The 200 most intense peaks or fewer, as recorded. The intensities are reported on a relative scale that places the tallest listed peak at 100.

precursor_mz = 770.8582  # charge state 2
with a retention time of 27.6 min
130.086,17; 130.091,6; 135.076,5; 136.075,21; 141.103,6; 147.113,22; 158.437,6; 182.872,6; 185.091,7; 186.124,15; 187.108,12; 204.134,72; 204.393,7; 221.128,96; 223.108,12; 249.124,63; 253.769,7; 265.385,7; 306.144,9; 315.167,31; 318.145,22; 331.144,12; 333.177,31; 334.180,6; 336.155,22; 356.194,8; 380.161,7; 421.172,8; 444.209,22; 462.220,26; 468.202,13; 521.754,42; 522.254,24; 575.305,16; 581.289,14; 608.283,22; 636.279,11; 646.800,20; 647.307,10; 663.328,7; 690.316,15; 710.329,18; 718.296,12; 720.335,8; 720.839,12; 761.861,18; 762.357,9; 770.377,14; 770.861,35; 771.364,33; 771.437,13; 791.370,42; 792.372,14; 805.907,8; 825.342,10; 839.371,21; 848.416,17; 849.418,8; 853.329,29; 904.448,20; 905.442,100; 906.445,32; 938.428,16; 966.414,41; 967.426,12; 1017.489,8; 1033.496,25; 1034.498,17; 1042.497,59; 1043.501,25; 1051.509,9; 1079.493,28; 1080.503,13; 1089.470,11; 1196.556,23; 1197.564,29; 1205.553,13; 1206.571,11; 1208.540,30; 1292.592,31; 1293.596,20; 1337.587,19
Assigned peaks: 147.11 = y1; 204.13 = y2; 333.18 = y3; 462.22 = y4; 575.31 = y5; 848.42 = y7; 905.44 = y8; 1042.50 = y9; 521.75 = y9^2+; 1205.55 = y10; 1292.59 = y11; 646.80 = y11^2+; 720.34 = y12^2+; 249.12 = b2; 336.16 = b3; 636.28 = b5; 853.33 = b7; 966.41 = b8; 1079.49 = b9; 1208.54 = b10; 1337.59 = b11; 130.09 = y1-NH3; 186.12 = y2-H2O; 187.11 = y2-NH3; 315.17 = y3-H2O; 444.21 = y4-H2O; 318.15 = b3-H2O; 221.13 = a2; 608.28 = a5; 1051.51 = a9; 761.86 = precursor-H2O^2+; 770.86 = precursor^2+; 331.14 = int(GC[Carbamidomethyl]L); 468.20 = int(HGC[Carbamidomethyl]L); 136.08 = Y immonium; 334.18 = y3 iso1; 522.25 = y9^2+ iso1; 647.31 = y11^2+ iso1; 720.84 = y12^2+ iso1; 762.36 = precursor-H2O^2+ iso1; 771.36 = precursor^2+ iso1; 849.42 = y7 iso1; 906.45 = y8 iso1; 967.43 = b8 iso1; 1043.50 = y9 iso1; 1080.50 = b9 iso1; 1293.60 = y11 iso1
Match: TFSYHGC[Carbamidomethyl]LIEEGK - 99%
Backbone bonds with an ion: 12 of 12
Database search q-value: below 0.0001
Species: Flavobacterium johnsoniae

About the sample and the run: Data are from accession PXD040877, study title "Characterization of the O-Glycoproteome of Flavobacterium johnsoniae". The sample originates from Flavobacterium johnsoniae UW101. Enzymatic digestion was performed using trypsin. Measurements were performed with Orbitrap Fusion Lumos as the instrument.